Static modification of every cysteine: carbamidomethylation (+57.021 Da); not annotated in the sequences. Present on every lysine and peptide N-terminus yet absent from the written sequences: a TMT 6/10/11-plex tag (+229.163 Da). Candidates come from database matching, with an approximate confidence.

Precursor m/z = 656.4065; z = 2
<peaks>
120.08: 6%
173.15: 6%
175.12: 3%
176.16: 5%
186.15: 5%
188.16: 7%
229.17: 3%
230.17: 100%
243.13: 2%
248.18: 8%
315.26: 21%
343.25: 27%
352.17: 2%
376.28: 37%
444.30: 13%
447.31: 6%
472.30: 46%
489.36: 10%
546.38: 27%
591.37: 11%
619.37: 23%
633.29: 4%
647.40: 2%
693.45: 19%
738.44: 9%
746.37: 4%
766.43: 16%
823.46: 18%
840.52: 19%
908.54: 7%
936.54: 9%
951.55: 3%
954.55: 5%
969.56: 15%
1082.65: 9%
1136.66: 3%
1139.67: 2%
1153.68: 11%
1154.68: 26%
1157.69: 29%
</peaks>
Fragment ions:
  376.28 y1+ +K
  489.36 y2+ +L
  546.38 y3+ +G
  693.45 y4+ +F
  840.52 y5+ +F
  969.56 y6+ +E
  343.25 b1+ +L
  472.30 b2+ +E
  619.37 b3+ +F
  766.43 b4+ +F
  823.46 b5+ +G
  936.54 b6+ +L
  951.55 y6-H2O+
  315.26 a1+
  444.30 a2+
  591.37 a3+
  738.44 a4+
  908.54 a6+
  647.40 precursor-H2O++
  352.17 int FFG
  120.08 immonium F
  230.17 whole tag
First choice: LEFFGLK (98%)
Mods: only the fixed ones
Calculated mass: 1310.8004 Da
Precursor mass error: -1.5 ppm
Bond coverage: 6 of 6
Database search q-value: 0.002
Observed mass: 1310.798 Da
Peptide ends: one end was not made by the enzyme
Order not shown by the fragments: none

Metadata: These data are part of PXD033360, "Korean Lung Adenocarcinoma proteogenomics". The sample was obtained from Homo sapiens. Conditions of this sample: material: lung tissue; clinical group: never-smoker lung adenocarcinoma without EGFR or ALK alteration; extract: tryptic peptides, high-pH reversed-phase fraction, global proteome; fraction: 5. The enzyme used for digestion was trypsin. Mass spectrometer Q Exactive, fragmentation HCD.